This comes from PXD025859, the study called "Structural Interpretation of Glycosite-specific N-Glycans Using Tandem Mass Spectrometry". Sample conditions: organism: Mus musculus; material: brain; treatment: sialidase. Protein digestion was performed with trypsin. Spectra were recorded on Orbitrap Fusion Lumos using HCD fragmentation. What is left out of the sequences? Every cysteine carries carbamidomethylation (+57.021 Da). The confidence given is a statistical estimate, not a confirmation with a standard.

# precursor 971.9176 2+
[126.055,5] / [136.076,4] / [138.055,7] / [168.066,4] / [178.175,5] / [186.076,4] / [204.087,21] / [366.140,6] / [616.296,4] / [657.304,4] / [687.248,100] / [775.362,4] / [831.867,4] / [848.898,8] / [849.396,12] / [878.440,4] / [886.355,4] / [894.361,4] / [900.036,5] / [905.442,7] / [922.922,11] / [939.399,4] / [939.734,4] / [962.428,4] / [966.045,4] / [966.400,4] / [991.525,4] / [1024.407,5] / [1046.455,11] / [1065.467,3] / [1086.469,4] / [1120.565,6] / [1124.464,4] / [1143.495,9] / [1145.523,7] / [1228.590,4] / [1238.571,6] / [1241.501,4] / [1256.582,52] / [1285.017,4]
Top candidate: PSQWTDEELGIPPDDED
How sure: low
Precursor neutral mass: 1941.821 Da
Ions assigned:
mz,ion
687.248,y6
1086.469,b9
1143.495,b10
1228.590,a11
1238.571,b11-18
1256.582,b11